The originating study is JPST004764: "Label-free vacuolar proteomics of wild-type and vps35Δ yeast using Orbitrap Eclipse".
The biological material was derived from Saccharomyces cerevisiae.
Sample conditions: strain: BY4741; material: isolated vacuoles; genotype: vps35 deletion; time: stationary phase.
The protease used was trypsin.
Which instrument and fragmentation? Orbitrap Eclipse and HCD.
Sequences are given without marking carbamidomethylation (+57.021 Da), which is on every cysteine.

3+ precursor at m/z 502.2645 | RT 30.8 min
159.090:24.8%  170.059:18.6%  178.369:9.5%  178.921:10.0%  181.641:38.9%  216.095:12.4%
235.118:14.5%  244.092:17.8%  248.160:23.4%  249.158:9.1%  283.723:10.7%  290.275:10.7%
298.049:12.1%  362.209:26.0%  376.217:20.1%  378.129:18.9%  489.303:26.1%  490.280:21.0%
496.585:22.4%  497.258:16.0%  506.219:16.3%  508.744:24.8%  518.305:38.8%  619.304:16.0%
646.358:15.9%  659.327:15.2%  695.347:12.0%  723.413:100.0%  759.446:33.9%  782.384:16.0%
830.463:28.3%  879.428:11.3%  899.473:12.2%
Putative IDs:
1. KFDDLYPHLASAK (secure)
Modified residues: none | Elemental formula: C70H105N17O20 | Calculated mass: 1503.7722 Da | Matched intensity: 42% | Backbone bonds with an ion: 6 of 12 | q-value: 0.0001 | Observed mass: 1503.772 Da | Order taken from the database: K1-D4, A10-K13
Peak labels:
- y7^2, 362.209
- y4, 376.217
- int FDD, 378.129
- y5, 489.303
- precursor-NH3^3, 496.585
- b4, 506.219
- b8^2, 508.744
- b5, 619.304
- y7, 723.413
- b6, 782.384
- b7, 879.428